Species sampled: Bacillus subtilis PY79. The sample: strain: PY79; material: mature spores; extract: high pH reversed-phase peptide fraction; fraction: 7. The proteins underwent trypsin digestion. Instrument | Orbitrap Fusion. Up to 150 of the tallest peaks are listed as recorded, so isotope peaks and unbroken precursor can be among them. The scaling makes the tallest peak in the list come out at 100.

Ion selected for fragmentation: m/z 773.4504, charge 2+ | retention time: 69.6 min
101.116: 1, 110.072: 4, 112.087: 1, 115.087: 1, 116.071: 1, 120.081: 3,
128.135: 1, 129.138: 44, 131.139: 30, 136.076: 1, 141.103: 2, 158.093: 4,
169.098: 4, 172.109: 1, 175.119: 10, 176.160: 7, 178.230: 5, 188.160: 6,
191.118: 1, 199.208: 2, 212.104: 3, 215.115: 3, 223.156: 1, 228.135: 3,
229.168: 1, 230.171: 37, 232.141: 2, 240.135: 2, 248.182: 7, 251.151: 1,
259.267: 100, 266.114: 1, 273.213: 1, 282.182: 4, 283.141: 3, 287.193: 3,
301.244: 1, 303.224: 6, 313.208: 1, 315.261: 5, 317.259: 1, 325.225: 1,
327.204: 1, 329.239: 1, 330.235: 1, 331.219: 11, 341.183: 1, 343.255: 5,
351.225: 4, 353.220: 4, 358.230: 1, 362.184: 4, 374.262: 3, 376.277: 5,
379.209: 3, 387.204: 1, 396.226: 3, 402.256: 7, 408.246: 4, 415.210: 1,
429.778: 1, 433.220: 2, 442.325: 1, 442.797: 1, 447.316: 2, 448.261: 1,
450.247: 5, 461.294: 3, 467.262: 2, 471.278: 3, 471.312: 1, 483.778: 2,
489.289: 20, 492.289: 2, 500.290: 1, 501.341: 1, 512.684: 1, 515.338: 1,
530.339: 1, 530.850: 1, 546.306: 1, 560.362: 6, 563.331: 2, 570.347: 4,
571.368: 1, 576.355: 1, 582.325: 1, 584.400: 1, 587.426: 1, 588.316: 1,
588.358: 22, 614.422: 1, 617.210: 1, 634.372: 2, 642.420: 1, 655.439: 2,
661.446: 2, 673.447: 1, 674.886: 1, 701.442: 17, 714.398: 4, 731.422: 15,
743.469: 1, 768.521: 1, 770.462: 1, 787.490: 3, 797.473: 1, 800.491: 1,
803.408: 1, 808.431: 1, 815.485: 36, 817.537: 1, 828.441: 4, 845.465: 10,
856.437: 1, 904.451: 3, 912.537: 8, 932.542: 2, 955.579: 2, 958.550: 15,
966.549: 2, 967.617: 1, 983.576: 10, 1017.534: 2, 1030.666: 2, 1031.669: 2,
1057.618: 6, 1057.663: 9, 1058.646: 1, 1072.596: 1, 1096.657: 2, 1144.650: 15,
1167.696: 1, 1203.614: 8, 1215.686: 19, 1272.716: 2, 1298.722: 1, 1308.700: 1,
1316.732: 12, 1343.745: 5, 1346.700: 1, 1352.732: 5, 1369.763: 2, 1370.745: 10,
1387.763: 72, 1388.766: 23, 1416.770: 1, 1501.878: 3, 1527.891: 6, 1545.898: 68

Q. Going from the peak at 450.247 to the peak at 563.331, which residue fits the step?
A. The difference is 113.084, which corresponds to leucine or isoleucine (L/I), residue mass 113.084.

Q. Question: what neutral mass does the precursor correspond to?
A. Applying (m/z − 1.00728) × 2 yields 1544.886 Da.

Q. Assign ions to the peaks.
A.
* 175.12 = y1
* 232.14 = y2
* 379.21 = y3
* 450.25 = y4
* 563.33 = y5
* 634.37 = y6
* 731.42 = y7
* 845.47 = y8
* 958.55 = y9
* 1057.62 = y10
* 1144.65 = y11
* 1215.69 = y12
* 331.22 = b1
* 402.26 = b2
* 489.29 = b3
* 588.36 = b4
* 701.44 = b5
* 815.49 = b6
* 912.54 = b7
* 983.58 = b8
* 1096.66 = b9
* 1167.70 = b10
* 158.09 = y1-NH3
* 215.12 = y2-NH3
* 362.18 = y3-NH3
* 433.22 = y4-NH3
* 546.31 = y5-NH3
* 714.40 = y7-NH3
* 828.44 = y8-NH3
* 471.28 = b3-H2O
* 570.35 = b4-H2O
* 797.47 = b6-H2O
* 966.55 = b8-NH3
* 303.22 = a1
* 374.26 = a2
* 461.29 = a3
* 560.36 = a4
* 673.45 = a5
* 787.49 = a6
* 955.58 = a8
* 1545.90 = precursor
* 282.18 = int PAI
* 283.14 = int NPA
* 327.20 = int VIN
* 353.22 = int PAIA
* 396.23 = int INPA
* 500.29 = int PAIAF
* 112.09 = R-NH3 immonium
* 120.08 = F immonium
* 230.17 = cleaved tag
* 128.14 = tag reporter
* 129.14 = tag reporter
* 131.14 = tag reporter

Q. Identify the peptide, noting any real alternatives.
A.
1. (+229.16)-TASVINPAIAFGR (very strong, 99%)
Likely co-fragmented peptide: (+229.16)-IWITGASGGLGER/2 at m/z 773.43, with y6 588.32, b3 642.42, b4 743.47, b5 800.49, y9 803.41, y10 904.45, y11 1017.53, b9 1072.60, y12 1203.61